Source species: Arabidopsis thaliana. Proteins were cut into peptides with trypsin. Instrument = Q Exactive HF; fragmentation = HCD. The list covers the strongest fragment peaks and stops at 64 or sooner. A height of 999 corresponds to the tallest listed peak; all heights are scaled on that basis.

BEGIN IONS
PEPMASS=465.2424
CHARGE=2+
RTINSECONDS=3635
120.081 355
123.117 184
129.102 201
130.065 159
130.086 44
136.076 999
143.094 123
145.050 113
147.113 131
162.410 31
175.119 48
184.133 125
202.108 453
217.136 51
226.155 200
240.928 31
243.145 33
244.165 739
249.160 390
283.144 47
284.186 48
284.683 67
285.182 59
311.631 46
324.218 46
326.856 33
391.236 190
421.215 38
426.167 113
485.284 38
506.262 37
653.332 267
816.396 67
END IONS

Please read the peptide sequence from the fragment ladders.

The precursor at m/z 465.2424, charge 2+, has a neutral mass of 928.470 Da.

In the y series, reading runs from the C-terminus and begins at water plus a proton (19.018):
y1 147.113: +128.095 = K
y2 244.165: +97.052 = P
y3 391.236: +147.071 = F
y4 506.262: +115.026 = D
y5 653.332: +147.070 = F
y6 816.396: +163.064 = Y
Interval from the last y ion to the full peptide (MH+): 113.08 = L/I

This spectrum was matched to LYFDFPK, which has a computed mass of 928.469 Da. Telling L from I takes more than these masses.

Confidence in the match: high
Ions assigned: 147.113 y1, 244.165 y2, 391.236 y3, 506.262 y4, 653.332 y5, 816.396 y6, 129.102 y1-H2O, 130.086 y1-NH3, 226.155 y2-H2O, 249.160 a2, 426.167 int(YFD), 120.081 Imm-F, 136.076 Imm-Y